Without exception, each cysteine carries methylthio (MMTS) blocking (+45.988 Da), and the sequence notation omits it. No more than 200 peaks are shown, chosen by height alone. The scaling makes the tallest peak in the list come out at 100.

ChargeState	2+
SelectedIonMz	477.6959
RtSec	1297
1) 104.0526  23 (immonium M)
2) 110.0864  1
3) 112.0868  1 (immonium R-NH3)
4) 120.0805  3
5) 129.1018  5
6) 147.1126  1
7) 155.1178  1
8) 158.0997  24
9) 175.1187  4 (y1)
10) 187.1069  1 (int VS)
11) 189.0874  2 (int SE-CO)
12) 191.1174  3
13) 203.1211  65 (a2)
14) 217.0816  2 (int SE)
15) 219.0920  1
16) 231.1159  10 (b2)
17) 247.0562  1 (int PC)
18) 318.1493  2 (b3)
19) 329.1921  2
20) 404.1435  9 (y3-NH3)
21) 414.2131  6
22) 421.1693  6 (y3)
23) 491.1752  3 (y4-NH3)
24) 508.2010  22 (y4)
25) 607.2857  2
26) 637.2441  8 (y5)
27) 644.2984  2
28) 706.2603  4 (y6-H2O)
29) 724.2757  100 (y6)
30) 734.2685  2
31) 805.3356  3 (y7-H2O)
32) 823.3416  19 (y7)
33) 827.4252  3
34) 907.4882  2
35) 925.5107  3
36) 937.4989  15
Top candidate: MVSESPCR
Confidence in the match: 99%
PTMs: only the fixed ones | Theoretical neutral mass: 953.3769 Da | Precursor mass error: +0.4 ppm | Share of listed intensity explained: 79% | Cleavages seen: 6 of 7 | Protein: Riboflavin-binding protein (EOD39_5494, A0A444UDU9) | Residues: 176-183 | Termini: one end was not made by the enzyme

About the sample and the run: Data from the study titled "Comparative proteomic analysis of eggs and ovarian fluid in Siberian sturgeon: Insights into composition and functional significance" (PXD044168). The sample was obtained from Acipenser baerii. Enzymatic digestion was performed using trypsin. Instrument for these spectra: Orbitrap Exploris 480.